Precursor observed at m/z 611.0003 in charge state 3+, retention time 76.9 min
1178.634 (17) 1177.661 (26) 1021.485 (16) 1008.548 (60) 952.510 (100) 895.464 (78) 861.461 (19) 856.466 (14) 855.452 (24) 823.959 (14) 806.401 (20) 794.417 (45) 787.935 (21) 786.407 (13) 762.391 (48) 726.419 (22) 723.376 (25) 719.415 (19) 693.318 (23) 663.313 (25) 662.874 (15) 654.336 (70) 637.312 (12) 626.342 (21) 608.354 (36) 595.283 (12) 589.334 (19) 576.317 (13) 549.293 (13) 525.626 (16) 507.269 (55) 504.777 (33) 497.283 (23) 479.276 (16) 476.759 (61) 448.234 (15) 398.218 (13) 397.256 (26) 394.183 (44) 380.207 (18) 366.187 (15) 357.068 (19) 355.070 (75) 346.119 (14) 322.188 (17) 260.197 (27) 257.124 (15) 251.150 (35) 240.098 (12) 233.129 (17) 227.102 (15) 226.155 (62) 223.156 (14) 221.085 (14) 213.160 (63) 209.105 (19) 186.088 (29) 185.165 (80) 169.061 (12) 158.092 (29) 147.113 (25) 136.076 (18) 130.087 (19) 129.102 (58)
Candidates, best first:
* NAAHLFPKPEETVHLK - 99%
PTMs: none
Formula: C84H131N23O23
Intensity explained: 47%
Bonds covered: 11 of 15
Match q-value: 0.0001
Measured neutral mass: 1829.979 Da
Identified fragments:
1178.634 (17)[?] 1177.661 (26)[y10] 1021.485 (16)[?] 1008.548 (60)[?] 952.510 (100)[y8] 895.464 (78)[?] 861.461 (19)[?] 856.466 (14)[?] 855.452 (24)[y7] 823.959 (14)[?] 806.401 (20)[?] 794.417 (45)[?] 787.935 (21)[y13++] 786.407 (13)[b14++] 762.391 (48)[?] 726.419 (22)[y6] 723.376 (25)[?] 719.415 (19)[y12++] 693.318 (23)[int PEETVH] 663.313 (25)[?] 662.874 (15)[y11++] 654.336 (70)[b6] 637.312 (12)[b6-NH3] 626.342 (21)[a6] 608.354 (36)[?] 595.283 (12)[?] 589.334 (19)[y10++] 576.317 (13)[?] 549.293 (13)[?] 525.626 (16)[y13+++] 507.269 (55)[b5] 504.777 (33)[?] 497.283 (23)[?] 479.276 (16)[a5] 476.759 (61)[y8++] 448.234 (15)[?] 398.218 (13)[int HLF] 397.256 (26)[y3] 394.183 (44)[b4] 380.207 (18)[?] 366.187 (15)[a4] 357.068 (19)[?] 355.070 (75)[?] 346.119 (14)[?] 322.188 (17)[int AHL] 260.197 (27)[y2] 257.124 (15)[b3] 251.150 (35)[?] 240.098 (12)[b3-NH3] 233.129 (17)[?] 227.102 (15)[?] 226.155 (62)[?] 223.156 (14)[?] 221.085 (14)[?] 213.160 (63)[?] 209.105 (19)[?] 186.088 (29)[b2] 185.165 (80)[?] 169.061 (12)[b2-NH3] 158.092 (29)[a2] 147.113 (25)[y1] 136.076 (18)[?] 130.087 (19)[y1-NH3] 129.102 (58)[y1-H2O]

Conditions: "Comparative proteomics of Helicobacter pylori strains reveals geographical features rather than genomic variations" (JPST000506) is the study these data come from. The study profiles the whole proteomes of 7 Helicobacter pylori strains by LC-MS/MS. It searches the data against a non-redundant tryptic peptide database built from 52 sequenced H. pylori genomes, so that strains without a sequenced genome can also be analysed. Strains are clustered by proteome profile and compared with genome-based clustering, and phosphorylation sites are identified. Sample conditions: organism: Helicobacter pylori. enzyme=trypsin.